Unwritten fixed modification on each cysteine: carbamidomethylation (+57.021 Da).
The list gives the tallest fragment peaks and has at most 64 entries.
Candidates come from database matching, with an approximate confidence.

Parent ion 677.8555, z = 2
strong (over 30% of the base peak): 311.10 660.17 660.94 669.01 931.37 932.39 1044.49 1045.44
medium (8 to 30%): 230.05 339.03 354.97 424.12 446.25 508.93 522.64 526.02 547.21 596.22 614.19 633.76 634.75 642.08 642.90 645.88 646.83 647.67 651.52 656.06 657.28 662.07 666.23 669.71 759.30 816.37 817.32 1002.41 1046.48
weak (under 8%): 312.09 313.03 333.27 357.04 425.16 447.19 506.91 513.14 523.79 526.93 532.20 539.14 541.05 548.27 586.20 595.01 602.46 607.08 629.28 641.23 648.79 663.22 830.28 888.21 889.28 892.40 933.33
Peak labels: 311.10 -> b2, 333.27 -> y3, 424.12 -> b3, 446.25 -> y4, 522.64 -> y10++, 539.14 -> b4, 547.21 -> y5, 548.27 -> y5 13C, 596.22 -> b5, 660.17 -> y6, 669.01 -> prec-H2O++, 759.30 -> y7, 816.37 -> y8, 817.32 -> y8 13C, 892.40 -> b8-NH3, 931.37 -> y9, 932.39 -> y9 13C, 1044.49 -> y10, 1045.44 -> y10 13C
Likeliest peptide: YM(ox)IN(deam)GVLTLASR, probability 0.99
PTMs: oxidation on M2 and deamidation on N4 | Elemental formula: C59H99N15O19S | Share of listed intensity explained: 50% | Bonds covered: 8 of 11 | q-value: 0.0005 | Protein: UPF0053 inner membrane protein YoaE (yoaE, P0AEC2) | Location: 287-298 | Precursor neutral mass: 1353.696 Da | Order taken from the database: Y1-M2, A10-R12

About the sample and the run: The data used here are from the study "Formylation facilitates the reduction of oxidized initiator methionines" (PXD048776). Sample source (organism): Escherichia coli. The study asks how formylation or acetylation of initiator methionines affects their oxidation and their enzymatic reduction by methionine sulfoxide reductases. These two runs appear to be in vitro assays of a formylated MobB N-terminal substrate reduced by MsrA or by MsrB. Sample details: method: C18 nanoLC, Orbitrap Fusion Lumos, positive mode, DDA CID. Proteins were cut into peptides with trypsin. Fragmentation used: CID. MS2 resolution: low (0.5 m/z tolerance).